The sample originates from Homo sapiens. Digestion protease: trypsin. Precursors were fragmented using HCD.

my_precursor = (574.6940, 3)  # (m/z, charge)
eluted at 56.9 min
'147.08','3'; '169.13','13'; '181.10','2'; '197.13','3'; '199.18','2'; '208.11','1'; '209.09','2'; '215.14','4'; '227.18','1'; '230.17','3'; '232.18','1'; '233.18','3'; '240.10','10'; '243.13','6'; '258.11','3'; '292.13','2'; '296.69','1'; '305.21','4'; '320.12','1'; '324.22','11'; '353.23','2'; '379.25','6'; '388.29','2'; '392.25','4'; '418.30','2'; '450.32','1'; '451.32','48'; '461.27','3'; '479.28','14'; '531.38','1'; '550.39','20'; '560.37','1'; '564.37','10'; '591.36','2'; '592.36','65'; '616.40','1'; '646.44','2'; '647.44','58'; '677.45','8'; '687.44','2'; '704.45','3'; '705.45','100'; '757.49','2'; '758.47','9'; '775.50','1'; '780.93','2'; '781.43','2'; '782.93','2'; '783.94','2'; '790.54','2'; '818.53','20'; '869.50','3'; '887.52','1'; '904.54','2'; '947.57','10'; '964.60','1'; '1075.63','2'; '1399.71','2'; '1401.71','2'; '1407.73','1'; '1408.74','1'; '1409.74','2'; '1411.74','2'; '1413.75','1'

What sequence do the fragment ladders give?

Since the precursor at m/z 574.6940 has charge 3+, its neutral mass is 1721.060 Da.

From a start of water plus a proton (19.018), the y ions read from the C-terminal end:
y1 451.32: +432.30 = K(+304.21)
y2 550.39: +99.07 = V
y3 647.44: +97.05 = P
y4 775.50: +128.06 = Q
y5 904.54: +129.04 = E
Taking the last y ion from MH+ leaves 817.53 = unidentified residues

b ions read from the N-terminal end; the starting point is a proton (1.007):
b1 392.25: +391.24 = S with the terminal +304.21
b2 479.28: +87.03 = S
b3 592.36: +113.08 = L/I
b4 705.45: +113.09 = L/I
b5 818.53: +113.08 = L/I
b6 947.57: +129.04 = E
b7 1075.63: +128.06 = Q
From the end of the b ladder to the whole peptide (MH+, less water): 628.43 = unidentified residues

The matched sequence, (+304.21)-SSLLIEQPVK(+304.21), has a theoretical mass of 1721.058 Da. The ladders do not distinguish L from I.

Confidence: 99%
Labelled peaks:
169.13 → internal PV-CO
197.13 → internal PV
199.18 → internal LL-CO
215.14 → internal IE-CO
227.18 → internal LL
240.10 → internal EQ-H2O
243.13 → internal IE
258.11 → internal EQ
305.21 → whole tag
324.22 → y3 2+
392.25 → b1
451.32 → y1
461.27 → b2-H2O
479.28 → b2
550.39 → y2
564.37 → a3
592.36 → b3
647.44 → y3
677.45 → a4
687.44 → b4-H2O
705.45 → b4
757.49 → y4-H2O
758.47 → y4-NH3
775.50 → y4
790.54 → a5
818.53 → b5
887.52 → y5-NH3
904.54 → y5
947.57 → b6
1075.63 → b7